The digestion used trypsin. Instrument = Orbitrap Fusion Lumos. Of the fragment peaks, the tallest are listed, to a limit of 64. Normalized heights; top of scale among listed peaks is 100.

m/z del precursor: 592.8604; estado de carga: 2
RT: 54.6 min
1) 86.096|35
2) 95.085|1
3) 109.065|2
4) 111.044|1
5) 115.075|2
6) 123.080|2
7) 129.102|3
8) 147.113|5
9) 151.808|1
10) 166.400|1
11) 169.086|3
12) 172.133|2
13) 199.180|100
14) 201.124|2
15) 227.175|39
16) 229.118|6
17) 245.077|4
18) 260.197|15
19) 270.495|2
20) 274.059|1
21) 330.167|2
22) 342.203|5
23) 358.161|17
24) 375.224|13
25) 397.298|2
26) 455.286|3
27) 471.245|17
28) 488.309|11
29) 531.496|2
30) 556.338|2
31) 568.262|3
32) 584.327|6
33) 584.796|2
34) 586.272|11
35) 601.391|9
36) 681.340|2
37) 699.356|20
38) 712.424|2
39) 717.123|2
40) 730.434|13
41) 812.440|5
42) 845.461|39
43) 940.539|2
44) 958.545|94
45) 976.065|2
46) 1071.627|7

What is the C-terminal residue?
That is lysine (K).

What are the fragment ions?
y1 147.113; y2 260.197; y3 375.224; y4 488.309; y5 601.391; y6 730.434; y7 845.461; y8 958.545; y9 1071.627; b2 227.175; b4 455.286; b5 584.327; y1-H2O 129.102; y6-H2O 712.424; y8-H2O 940.539; a2 199.180; a5 556.338; LD-CO internal 201.124; LD internal 229.118; DE internal 245.077; ILD internal 342.203; LDE internal 358.161; ILDE internal 471.245; imm. L/I 86.096

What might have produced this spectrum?
LILDELLDIK
Estimated confidence: 0.99

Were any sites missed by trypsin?
No.